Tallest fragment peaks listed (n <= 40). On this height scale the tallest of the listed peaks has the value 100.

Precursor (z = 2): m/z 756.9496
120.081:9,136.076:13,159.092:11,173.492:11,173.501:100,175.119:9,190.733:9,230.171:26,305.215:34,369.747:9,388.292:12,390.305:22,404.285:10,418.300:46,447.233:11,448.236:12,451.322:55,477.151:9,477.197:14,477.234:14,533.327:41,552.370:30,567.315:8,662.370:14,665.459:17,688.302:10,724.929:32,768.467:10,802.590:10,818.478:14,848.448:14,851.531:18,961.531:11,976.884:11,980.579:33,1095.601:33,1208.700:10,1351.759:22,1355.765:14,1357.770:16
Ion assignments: 159.092: immonium W, 305.215: cleaved tag, 390.305: a1, 418.300: b1, 451.322: y1, 533.327: b2, 552.370: y2, 662.370: b3, 665.459: y3, 848.448: b4, 851.531: y4, 961.531: b5, 980.579: y5, 1095.601: y6
Plausible peptides:
1) (+304.21)-IN(+0.98)EWLTK(+304.21): 99%
Modifications: a TMTpro tag on the N-terminus, deamidation on N2 and a TMTpro tag on K7
Formula: C58[13C]14H115N11[15N]4O19
Precursor mass error: +0.1 ppm
Share of listed intensity explained: 47%
Bond coverage: 6 of 6
Measured neutral mass: 1511.885 Da

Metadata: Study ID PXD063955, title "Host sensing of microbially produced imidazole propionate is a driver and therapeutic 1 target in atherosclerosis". Species sampled: Mus musculus. Digest: trypsin. Instrument: Orbitrap Fusion (fragmentation by HCD).